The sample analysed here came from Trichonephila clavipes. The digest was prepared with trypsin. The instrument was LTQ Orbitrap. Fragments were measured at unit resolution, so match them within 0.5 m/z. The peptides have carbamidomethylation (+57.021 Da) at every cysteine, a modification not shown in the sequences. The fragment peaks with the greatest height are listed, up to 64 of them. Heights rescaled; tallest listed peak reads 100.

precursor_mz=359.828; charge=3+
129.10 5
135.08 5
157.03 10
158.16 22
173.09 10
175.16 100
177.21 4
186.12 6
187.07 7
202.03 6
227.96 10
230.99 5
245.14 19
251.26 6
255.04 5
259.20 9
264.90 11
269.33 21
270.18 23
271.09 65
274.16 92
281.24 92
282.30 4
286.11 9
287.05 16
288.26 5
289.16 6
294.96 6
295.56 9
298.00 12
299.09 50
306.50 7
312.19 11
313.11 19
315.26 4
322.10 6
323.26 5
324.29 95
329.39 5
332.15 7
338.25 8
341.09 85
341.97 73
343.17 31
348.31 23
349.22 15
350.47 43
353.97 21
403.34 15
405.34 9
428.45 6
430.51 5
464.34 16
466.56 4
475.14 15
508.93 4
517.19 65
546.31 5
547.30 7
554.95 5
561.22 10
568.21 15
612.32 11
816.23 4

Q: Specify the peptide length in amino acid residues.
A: A total of 10 residues.

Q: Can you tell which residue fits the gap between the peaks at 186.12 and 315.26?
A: Gap 129.14: glutamate (E), residue mass 129.04.

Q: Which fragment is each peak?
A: 175.16 is y3(2+) | 464.34 is y4 | 561.22 is y5 | 281.24 is y5(2+) | 475.14 is y9(2+) | 186.12 is b2 | 315.26 is b3 | 517.19 is b5 | 259.20 is b5(2+) | 816.23 is b8 | 129.10 is y1-H2O | 245.14 is y2-NH3 | 332.15 is y3-NH3 | 158.16 is a2 or b3(2+) | 353.97 is precursor-H2O(3+)

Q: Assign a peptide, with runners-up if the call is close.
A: KGEDSPDSDK - near certain

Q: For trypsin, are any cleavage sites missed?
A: The number of missed sites is 1: after K1.